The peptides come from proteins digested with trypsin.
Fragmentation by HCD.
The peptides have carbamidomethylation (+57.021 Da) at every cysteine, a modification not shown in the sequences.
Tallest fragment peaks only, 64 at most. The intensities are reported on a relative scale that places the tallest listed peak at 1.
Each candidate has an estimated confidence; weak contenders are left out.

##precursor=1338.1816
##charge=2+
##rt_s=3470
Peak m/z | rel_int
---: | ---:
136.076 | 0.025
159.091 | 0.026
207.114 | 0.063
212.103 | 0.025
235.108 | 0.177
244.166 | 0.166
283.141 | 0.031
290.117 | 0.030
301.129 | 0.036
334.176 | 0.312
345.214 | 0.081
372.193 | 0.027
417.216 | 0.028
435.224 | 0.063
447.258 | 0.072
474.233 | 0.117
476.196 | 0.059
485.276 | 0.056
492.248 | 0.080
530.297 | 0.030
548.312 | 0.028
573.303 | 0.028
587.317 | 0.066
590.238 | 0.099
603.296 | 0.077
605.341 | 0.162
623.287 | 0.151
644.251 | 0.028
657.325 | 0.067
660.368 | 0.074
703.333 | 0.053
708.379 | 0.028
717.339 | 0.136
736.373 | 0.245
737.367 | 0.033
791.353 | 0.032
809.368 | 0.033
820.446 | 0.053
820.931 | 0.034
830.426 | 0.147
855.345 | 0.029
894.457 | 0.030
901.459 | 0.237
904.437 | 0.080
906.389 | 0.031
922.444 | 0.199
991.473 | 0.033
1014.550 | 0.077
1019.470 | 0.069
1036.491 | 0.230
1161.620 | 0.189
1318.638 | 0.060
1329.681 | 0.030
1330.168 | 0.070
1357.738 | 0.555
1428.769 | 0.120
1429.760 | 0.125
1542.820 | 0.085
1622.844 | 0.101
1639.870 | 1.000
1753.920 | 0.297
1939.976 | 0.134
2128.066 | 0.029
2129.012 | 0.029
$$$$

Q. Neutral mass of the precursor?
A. 2674.349 Da, where the mass equals 2 times (m/z − 1.00728).

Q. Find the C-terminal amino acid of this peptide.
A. K, lysine.

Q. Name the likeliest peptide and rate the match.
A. AYVITGMWNPNAPVFLALNEETPK (confidence 0.99)

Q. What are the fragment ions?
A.
| m/z | ion |
|---|---|
| 244.166 | y2 +PK |
| 345.214 | y3 +T |
| 603.296 | y5 +EE |
| 717.339 | y6 +N |
| 830.426 | y7 +L |
| 901.459 | y8 +A |
| 1014.550 | y9 +L |
| 1161.620 | y10 +F |
| 1357.738 | y12 +PV |
| 1428.769 | y13 +A |
| 1542.820 | y14 +N |
| 1639.870 | y15 +P |
| 820.446 | y15++ |
| 1753.920 | y16 +N |
| 1939.976 | y17 +W |
| 2128.066 | y19 +GM |
| 235.108 | b2 +AY |
| 334.176 | b3 +V |
| 447.258 | b4 +I |
| 548.312 | b5 +T |
| 605.341 | b6 +G |
| 736.373 | b7 +M |
| 922.444 | b8 +W |
| 1036.491 | b9 +N |
| 1318.638 | b12 +PNA |
| 1622.844 | y15-NH3 |
| 530.297 | b5-H2O |
| 587.317 | b6-H2O |
| 904.437 | b8-H2O |
| 1019.470 | b9-NH3 |
| 207.114 | a2 |
| 708.379 | a7 |
| 894.457 | a8 |
| 1329.681 | prec-NH3++ |
| 212.103 | NP internal |
| 283.141 | PNA internal |
| 290.117 | TGM internal |
| 301.129 | WN internal |
| 476.196 | TGMW internal |
| 136.076 | imm. Y |
| 159.091 | imm. W |
| 1429.760 | y13 iso1 |

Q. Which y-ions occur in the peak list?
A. y2, y3, y5, y6, y7, y8, y9, y10, y12, y13, y14, y15, y16, y17 and y19.

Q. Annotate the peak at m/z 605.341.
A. Assignment for m/z 605.341: b6, i.e. the first 6 residues (AYVITG), charge 1+.